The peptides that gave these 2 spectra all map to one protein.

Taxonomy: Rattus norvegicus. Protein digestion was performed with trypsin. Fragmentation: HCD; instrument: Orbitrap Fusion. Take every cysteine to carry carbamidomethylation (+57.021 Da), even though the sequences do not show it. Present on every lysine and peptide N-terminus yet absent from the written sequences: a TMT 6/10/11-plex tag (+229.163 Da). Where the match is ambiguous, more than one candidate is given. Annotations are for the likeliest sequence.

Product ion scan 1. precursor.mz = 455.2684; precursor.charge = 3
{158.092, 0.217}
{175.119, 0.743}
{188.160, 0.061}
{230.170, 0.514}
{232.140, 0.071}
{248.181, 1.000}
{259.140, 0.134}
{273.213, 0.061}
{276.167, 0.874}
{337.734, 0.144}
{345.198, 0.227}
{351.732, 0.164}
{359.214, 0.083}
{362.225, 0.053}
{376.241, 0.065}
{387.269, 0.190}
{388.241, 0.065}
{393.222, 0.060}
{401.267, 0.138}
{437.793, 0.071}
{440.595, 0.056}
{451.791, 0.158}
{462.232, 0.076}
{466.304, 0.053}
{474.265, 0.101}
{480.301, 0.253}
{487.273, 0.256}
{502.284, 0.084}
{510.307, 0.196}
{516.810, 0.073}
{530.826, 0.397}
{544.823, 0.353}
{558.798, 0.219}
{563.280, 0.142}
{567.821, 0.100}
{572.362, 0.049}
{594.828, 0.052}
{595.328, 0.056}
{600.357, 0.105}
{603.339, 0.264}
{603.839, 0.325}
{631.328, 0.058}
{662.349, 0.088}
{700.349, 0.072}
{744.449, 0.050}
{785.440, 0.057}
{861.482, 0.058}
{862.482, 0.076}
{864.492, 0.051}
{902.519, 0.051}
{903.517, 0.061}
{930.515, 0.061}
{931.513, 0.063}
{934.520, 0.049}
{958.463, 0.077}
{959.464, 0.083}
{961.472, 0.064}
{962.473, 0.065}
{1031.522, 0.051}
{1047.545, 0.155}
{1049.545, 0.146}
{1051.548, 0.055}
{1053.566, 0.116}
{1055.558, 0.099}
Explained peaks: 175.119 [y1 +R] | 276.167 [y2 +T] | 462.232 [y4 +GE] | 563.280 [y5 +T] | 662.349 [y6 +V] | 510.307 [y7++ +K] | 345.198 [b1 +D] | 351.732 [b2++ +K] | 401.267 [b3++ +V] | 451.791 [b4++ +T] | 480.301 [b5++ +G] | 544.823 [b6++ +E] | 158.092 [y1-NH3] | 259.140 [y2-NH3] | 230.170 [whole tag]
Leading candidate: DKVTGETR [firm]

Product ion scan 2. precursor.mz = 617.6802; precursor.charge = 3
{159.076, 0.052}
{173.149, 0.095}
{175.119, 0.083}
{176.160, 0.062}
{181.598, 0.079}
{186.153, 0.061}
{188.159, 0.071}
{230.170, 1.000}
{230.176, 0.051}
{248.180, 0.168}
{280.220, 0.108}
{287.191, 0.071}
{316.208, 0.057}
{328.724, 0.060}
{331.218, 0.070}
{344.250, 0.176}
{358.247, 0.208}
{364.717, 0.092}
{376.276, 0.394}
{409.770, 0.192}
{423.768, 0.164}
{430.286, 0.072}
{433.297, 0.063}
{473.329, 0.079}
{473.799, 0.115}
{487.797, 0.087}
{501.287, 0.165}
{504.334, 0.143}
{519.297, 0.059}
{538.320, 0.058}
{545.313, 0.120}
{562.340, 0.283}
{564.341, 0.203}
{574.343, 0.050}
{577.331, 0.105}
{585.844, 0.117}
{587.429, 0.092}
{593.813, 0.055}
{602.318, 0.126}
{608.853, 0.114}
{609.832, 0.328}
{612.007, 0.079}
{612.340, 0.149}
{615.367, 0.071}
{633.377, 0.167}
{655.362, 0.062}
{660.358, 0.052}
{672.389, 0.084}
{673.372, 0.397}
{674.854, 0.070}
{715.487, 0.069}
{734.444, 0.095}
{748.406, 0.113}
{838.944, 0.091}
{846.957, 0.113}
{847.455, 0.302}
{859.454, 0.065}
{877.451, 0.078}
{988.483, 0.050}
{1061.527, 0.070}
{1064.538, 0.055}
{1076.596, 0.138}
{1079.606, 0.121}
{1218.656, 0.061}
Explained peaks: 376.276 [y1 +K] | 504.334 [y2 +Q] | 633.377 [y3 +E] | 748.406 [y4 +D] | 877.451 [y5 +E] | 587.429 [b1 +K] | 715.487 [b2 +Q] | 358.247 [b2++] | 423.768 [b3++ +M] | 487.797 [b4++ +Q] | 1218.656 [b6 +ED] | 609.832 [b6++] | 615.367 [y3-H2O] | 988.483 [y6-NH3] | 612.007 [parent-NH3+++] | 230.170 [whole tag] | 612.340 [parent-NH3+++ isotope]
Leading candidate: KQMQEDEQK [firm]

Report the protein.
Paralemmin-1 (Palm, Q920Q0).

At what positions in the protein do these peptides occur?
KQMQEDEQK (72-80), DKVTGETR (178-185).

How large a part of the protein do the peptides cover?
Covered: 17 of 383 residues = 4%.